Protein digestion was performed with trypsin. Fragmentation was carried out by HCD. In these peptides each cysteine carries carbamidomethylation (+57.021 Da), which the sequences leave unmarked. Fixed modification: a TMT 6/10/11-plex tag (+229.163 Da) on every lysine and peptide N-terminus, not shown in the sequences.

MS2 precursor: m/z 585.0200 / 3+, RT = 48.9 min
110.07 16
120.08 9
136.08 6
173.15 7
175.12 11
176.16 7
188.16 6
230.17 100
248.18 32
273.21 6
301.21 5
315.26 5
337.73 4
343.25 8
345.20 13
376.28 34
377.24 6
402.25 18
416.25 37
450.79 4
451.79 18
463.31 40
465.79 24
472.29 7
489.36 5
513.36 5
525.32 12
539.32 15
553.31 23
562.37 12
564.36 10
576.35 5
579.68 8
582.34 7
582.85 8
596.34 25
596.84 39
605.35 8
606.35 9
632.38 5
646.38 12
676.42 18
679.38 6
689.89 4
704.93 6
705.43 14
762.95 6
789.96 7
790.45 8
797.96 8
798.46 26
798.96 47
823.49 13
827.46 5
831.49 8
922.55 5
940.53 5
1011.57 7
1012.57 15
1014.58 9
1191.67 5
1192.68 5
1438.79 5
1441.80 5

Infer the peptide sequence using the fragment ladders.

The precursor at m/z 585.0200 with charge 3+ has a neutral mass of 1752.038 Da.

y ions: C-terminus first, starting mass water plus a proton (19.018):
y1 376.28: +357.26 = K(+229.16)
y2 463.31: +87.03 = S
y3 562.37: +99.06 = V
y4 676.42: +114.05 = N
y5 823.49: +147.07 = F
y6 922.55: +99.06 = V
Intact peptide (MH+) less the final y ion: 830.50 = a gap, left open

The b ions, taken from the N-terminus, build up from a proton (1.007):
b1 345.20: +344.19 = D with the terminal +229.16
b3 831.49: +486.29 = a gap consistent with E + K(+229.16)
b? 1191.67: +360.18 = a gap, left open
Taking water and the last b ion from MH+ leaves 543.36 = a gap, left open

That gives D<486.29>VFNVSK; these steps do not settle the rest.

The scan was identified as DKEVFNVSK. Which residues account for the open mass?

486.29: K[TMT6plex]E, 486.300 by calculation
Peptide mass: 1752.039 Da (calculated).

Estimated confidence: 99%
Peak annotations:
m/z 120.08: imm(F)
m/z 230.17: intact tag
m/z 345.20: b1
m/z 376.28: y1
m/z 416.25: b3(2+)
m/z 463.31: y2
m/z 465.79: b4(2+)
m/z 539.32: b5(2+)
m/z 562.37: y3
m/z 596.34: b6(2+)
m/z 676.42: y4
m/z 704.93: y8(2+)
m/z 823.49: y5
m/z 831.49: b3
m/z 922.55: y6
m/z 1191.67: b6
m/z 1192.68: b6+i